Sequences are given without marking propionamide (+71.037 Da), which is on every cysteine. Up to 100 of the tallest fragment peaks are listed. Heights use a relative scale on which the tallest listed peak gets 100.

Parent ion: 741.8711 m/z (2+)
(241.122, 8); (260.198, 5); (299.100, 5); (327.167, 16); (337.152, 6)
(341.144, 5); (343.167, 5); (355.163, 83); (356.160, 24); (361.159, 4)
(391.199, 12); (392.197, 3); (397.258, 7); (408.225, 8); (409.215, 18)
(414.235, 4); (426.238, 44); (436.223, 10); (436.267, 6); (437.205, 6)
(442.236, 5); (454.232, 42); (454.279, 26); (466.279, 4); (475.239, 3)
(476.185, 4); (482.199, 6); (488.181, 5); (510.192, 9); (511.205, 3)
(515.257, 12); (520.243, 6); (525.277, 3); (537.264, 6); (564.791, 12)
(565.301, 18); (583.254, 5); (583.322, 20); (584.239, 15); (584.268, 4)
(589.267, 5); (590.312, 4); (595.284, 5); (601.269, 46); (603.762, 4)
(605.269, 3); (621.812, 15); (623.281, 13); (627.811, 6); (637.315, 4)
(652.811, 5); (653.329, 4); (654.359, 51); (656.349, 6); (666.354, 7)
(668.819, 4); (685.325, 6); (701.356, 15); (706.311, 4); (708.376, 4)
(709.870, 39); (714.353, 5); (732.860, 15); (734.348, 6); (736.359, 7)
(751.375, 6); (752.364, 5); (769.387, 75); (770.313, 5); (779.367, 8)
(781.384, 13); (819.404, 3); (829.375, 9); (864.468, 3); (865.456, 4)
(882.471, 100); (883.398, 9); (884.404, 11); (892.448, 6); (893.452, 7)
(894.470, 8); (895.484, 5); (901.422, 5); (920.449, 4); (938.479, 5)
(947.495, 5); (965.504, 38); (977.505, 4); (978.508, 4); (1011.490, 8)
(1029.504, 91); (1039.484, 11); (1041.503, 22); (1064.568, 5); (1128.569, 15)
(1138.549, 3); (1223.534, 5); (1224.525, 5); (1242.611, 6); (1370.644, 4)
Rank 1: no confident match

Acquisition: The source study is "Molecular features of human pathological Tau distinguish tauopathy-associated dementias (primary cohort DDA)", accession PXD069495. Sample origin: Homo sapiens. Conditions of this sample: material: cerebral cortex; clinical group: chronic traumatic encephalopathy; extract: sarkosyl-insoluble fraction. Proteins were cut into peptides with trypsin. The peptides were measured on timsTOF Pro.